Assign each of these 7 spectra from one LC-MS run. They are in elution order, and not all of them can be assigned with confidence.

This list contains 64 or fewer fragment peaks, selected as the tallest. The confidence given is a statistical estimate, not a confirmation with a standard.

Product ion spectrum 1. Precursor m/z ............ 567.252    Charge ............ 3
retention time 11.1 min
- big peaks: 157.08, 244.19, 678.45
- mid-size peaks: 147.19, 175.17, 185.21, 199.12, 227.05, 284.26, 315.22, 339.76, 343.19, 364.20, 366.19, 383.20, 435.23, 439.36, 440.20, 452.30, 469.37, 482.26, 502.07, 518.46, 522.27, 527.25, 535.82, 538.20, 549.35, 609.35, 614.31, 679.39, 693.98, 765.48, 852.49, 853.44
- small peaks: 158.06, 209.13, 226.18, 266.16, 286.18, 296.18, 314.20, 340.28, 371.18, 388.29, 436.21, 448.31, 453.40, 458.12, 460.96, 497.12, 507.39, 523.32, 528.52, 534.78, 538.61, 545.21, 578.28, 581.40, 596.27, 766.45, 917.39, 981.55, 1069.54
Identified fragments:
147.19 y1
157.08 a2
185.21 b2
226.18 y2-H2O
244.19 y2
286.18 a3
296.18 b3-H2O
314.20 b3
315.22 y3
339.76 y6²⁺
343.19 a4
371.18 b4
440.20 b5-H2O
452.30 y4
527.25 b6-H2O
534.78 y10²⁺
545.21 b6
578.28 y11²⁺
581.40 y5
614.31 b7-H2O
678.45 y6
679.39 y6 M+1
693.98 y14²⁺
765.48 y7
766.45 y7 M+1
852.49 y8
853.44 y8 M+1
917.39 b10-H2O
981.55 y9
Peptide call: SPEGSSSSESSPEHAPK (98%)
Elemental formula: C68H106N20O31
Theoretical neutral mass: 1698.7333 Da
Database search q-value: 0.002
Protein: Serine/arginine repetitive matrix protein 2 (Srrm2, Q8BTI8)
Residues: 1604-1620
Species: Mus musculus
Neutral mass: 1698.734 Da

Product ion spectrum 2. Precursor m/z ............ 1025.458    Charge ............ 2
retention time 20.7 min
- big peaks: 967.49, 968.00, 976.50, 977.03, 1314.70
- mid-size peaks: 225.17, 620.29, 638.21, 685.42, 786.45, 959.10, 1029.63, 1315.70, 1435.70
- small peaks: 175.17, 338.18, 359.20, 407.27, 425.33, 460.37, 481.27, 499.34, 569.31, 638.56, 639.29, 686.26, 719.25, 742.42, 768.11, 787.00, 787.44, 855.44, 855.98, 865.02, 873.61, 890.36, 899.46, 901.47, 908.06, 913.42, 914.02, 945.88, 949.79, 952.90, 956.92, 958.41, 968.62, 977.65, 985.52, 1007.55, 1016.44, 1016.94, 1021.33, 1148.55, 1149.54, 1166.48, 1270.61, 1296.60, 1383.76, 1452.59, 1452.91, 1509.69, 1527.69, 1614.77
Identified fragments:
175.17 y1
225.17 b2
338.18 b3
359.20 y3
407.27 b4-H2O
425.33 b4
460.37 y4
569.31 b6
638.21 b7-H3PO4
685.42 y6
686.26 y6 M+1
719.25 b7-NH3
786.45 y7
890.36 b9
901.47 y8
908.06 y18-H3PO4²⁺
913.42 y17²⁺
956.92 y18²⁺
976.50 precursor-H3PO4²⁺
1016.44 precursor-H2O²⁺
1021.33 b10
1029.63 y9
1149.54 b11
1166.48 b12-H3PO4
1296.60 y12-H2O
1314.70 y12
1315.70 y12 M+1
1383.76 y13-H3PO4
1527.69 y15-H3PO4
1614.77 y16-H3PO4
Peptide call: HSLSGSS(ph)PGMKDTPQTPSR (98%)
Elemental formula: C80H133N26O33PS
Theoretical neutral mass: 2048.8987 Da
Protein: Serine/arginine repetitive matrix protein 2 (Srrm2, Q8BTI8)
Residues: 1413-1431
Species: Mus musculus
Neutral mass: 2048.901 Da

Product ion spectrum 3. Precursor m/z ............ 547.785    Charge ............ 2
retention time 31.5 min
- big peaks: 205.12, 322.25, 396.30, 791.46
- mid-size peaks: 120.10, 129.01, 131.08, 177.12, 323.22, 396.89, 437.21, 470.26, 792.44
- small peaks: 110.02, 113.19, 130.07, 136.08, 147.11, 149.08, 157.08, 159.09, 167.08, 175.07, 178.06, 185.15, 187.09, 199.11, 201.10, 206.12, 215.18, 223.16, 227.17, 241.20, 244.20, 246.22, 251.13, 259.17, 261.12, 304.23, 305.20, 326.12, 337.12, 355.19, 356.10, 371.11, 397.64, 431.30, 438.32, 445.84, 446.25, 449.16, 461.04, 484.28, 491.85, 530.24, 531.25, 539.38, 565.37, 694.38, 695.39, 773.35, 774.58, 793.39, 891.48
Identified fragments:
120.10 imm. F
157.08 y1-H2O
175.07 y1
177.12 a2
187.09 b2-H2O
205.12 b2
304.23 b3
322.25 y2
396.30 y6²⁺
437.21 y3
438.32 y3 M+1
445.84 y7²⁺
461.04 b8²⁺
530.24 b5
531.25 b5 M+1
565.37 y4
694.38 y5
791.46 y6
792.44 y6 M+1
Peptide call: GFVPEKN(deam)FR (98%)
Elemental formula: C51H75N13O14
Theoretical neutral mass: 1093.5556 Da
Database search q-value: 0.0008
Protein: Thyroid hormone receptor-associated protein 3 (Thrap3, Q569Z6)
Residues: 511-519
Species: Mus musculus
Neutral mass: 1093.555 Da

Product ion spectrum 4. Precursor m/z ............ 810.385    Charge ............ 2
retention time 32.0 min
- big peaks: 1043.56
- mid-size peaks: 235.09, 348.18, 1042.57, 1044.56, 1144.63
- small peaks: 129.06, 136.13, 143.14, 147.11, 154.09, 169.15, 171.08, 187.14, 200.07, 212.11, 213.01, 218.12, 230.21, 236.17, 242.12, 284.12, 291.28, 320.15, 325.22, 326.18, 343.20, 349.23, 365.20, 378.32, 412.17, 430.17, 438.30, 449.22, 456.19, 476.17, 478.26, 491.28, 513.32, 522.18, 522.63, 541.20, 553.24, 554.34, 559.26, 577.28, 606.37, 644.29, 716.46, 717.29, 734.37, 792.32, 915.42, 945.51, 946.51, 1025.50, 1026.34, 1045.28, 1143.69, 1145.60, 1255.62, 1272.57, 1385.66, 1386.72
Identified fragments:
129.06 y1-H2O
147.11 y1
235.09 b2
291.28 y3
320.15 a3
348.18 b3
378.32 y4
476.17 b4
491.28 y5
559.26 b5-H2O
577.28 b5
606.37 y6
716.46 y7-H2O
717.29 y7-NH3
734.37 y7
946.51 y9
1025.50 y10-H2O
1026.34 y10-H2O M+1
1043.56 y10
1044.56 y10 M+1
1144.63 y11
1145.60 y11 M+1
1255.62 y12-NH3
1272.57 y12
1385.66 y13
Peptide call: SM(ox)LQTPPDQN(deam)LSGSK (98%)
Elemental formula: C66H110N18O27S
Theoretical neutral mass: 1618.7509 Da
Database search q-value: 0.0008
Protein: Serine/arginine repetitive matrix protein 2 (Srrm2, Q8BTI8)
Residues: 969-983
Species: Mus musculus
Neutral mass: 1618.755 Da

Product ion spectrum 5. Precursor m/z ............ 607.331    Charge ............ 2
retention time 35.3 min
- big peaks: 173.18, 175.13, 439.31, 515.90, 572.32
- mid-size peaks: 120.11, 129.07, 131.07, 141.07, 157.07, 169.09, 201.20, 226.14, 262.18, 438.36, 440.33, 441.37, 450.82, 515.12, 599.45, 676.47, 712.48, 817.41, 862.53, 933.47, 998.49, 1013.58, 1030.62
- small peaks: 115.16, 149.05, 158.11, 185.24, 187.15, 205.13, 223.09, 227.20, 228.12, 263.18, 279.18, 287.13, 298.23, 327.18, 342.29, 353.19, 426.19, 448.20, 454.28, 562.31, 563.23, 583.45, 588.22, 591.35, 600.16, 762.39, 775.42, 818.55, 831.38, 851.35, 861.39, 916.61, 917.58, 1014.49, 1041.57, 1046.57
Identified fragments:
157.07 a2 or y1-H2O
175.13 y1
185.24 b2
262.18 y2
353.19 b4
448.20 y4
861.39 y8
Peptide call: AIPASVNLADSR (65%)
Neutral mass: 1212.647 Da

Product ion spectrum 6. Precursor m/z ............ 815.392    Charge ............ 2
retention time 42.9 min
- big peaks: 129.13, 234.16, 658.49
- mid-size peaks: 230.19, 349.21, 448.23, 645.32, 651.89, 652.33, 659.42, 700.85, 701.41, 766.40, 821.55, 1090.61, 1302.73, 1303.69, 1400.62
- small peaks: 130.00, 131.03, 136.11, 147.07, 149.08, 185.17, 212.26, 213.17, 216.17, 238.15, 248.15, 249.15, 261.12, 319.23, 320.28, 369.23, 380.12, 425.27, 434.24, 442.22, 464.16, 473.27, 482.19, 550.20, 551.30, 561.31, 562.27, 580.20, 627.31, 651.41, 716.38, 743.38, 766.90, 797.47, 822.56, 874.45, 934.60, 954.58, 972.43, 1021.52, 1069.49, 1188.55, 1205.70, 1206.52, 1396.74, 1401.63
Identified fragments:
129.13 y1-H2O
136.11 imm. Y
147.07 y1
212.26 b2-H2O
213.17 b2-NH3
216.17 y2-H2O
230.19 b2
234.16 y2
349.21 y3
425.27 b4-NH3
442.22 b4
448.23 y4
561.31 y5
651.89 y12-H3PO4²⁺
658.49 y6
659.42 y6 M+1
700.85 y12²⁺
766.40 precursor-H3PO4²⁺
821.55 y7
822.56 y7 M+1
874.45 b8-H3PO4
934.60 y8
972.43 b8
1021.52 y9
1069.49 b9
1090.61 y10-H3PO4
1188.55 y10
1205.70 y11-H3PO4
1206.52 y11-H3PO4 M+1
1302.73 y12-H3PO4
1396.74 b12
1400.62 y12
1401.63 y12 M+1
Peptide call: TKPDS(ph)SIYPLVDSK (70%) / TKPDSS(ph)IYPLVDSK (30%)
Protein: Serine/arginine repetitive matrix protein 2 (Srrm2, Q8BTI8)
Residues: 1103-1116
Species: Mus musculus
Neutral mass: 1628.769 Da

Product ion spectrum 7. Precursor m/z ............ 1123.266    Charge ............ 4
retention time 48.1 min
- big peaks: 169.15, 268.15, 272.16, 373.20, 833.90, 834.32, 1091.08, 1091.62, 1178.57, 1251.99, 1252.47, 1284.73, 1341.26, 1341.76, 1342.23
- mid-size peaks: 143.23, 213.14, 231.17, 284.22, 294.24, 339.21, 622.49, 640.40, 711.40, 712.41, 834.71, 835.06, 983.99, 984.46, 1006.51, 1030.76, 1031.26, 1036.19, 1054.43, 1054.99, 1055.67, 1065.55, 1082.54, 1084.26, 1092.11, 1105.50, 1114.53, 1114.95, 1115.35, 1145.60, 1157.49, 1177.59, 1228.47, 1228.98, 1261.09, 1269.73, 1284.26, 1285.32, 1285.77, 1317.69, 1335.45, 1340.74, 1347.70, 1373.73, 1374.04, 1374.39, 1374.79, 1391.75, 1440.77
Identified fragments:
143.23 b2
272.16 b3
294.24 y2
373.20 b4
622.49 b7-H2O
640.40 b7
711.40 b8
833.90 y14²⁺
1036.19 y26³⁺
1178.57 y30³⁺
1251.99 b24-H3PO4²⁺ or y33-H3PO4³⁺
1341.26 y35³⁺
1373.73 y36³⁺
Peptide call: AAETPAVASC(cam)WSGPQVS(ph)PEHKELSHSPPRENSFESSLEFK (30%) / AAETPAVASC(cam)WSGPQVSPEHKELSHS(ph)PPRENSFESSLEFK (25%) / AAETPAVASC(cam)WSGPQVSPEHKELS(ph)HSPPRENSFESSLEFK (10%) / AAETPAVASC(cam)WS(ph)GPQVSPEHKELSHSPPRENSFESSLEFK (5%)
Neutral mass: 4489.035 Da

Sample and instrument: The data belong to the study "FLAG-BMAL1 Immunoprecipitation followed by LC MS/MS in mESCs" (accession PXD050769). The sample material stems from Mus musculus. Experimental condition: strain: embryonic stem cells; material: nuclear extract; genotype: FLAG-BMAL1 expressing; treatment: anti-FLAG immunoprecipitation; extract: anti-FLAG pull-down, on-bead tryptic digest. The proteins underwent trypsin digestion. Fragmentation was carried out by HCD, with LTQ Orbitrap as the instrument. Fragment m/z values are accurate only to about 0.5.